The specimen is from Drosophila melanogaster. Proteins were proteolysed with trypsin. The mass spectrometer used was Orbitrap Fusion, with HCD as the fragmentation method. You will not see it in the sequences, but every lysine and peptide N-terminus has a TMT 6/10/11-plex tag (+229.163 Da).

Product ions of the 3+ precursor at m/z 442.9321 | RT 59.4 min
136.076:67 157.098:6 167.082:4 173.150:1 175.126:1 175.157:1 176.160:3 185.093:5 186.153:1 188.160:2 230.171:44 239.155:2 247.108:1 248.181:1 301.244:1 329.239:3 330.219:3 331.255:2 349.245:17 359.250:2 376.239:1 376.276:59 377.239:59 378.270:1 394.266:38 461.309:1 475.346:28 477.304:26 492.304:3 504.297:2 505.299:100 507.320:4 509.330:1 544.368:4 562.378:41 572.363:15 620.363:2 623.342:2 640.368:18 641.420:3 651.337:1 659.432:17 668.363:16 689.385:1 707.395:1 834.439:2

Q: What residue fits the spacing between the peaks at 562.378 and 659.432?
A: Observed difference: 97.054. Matching residue: proline (P). Residue mass: 97.053.

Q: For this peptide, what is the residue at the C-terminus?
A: Lysine, i.e. K.

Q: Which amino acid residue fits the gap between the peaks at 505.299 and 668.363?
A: The spacing comes out at 163.064. That corresponds to tyrosine (Y), residue mass 163.063.

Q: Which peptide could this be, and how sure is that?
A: FQYPSVK
Match probability: 0.99
Runners-up: n/a

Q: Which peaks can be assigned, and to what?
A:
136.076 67 immonium Y
157.098 6 int(PS-CO)
167.082 4 int(PS-H2O)
173.150 1 ?
175.126 1 ?
175.157 1 ?
176.160 3 ?
185.093 5 int(PS)
186.153 1 ?
188.160 2 ?
230.171 44 whole tag
239.155 2 ?
247.108 1 ?
248.181 1 ?
301.244 1 ?
329.239 3 ?
330.219 3 y(4) 2+
331.255 2 ?
349.245 17 a(1)
359.250 2 y(1)-NH3
376.239 1 ?
376.276 59 y(1)
377.239 59 b(1)
378.270 1 ?
394.266 38 ?
461.309 1 ?
475.346 28 y(2)
477.304 26 a(2)
492.304 3 ?
504.297 2 ?
505.299 100 b(2)
507.320 4 ?
509.330 1 ?
544.368 4 y(3)-H2O
562.378 41 y(3)
572.363 15 ?
620.363 2 ?
623.342 2 ?
640.368 18 a(3)
641.420 3 y(4)-H2O
651.337 1 b(3)-NH3
659.432 17 y(4)
668.363 16 b(3)
689.385 1 ?
707.395 1 ?
834.439 2 b(5)-H2O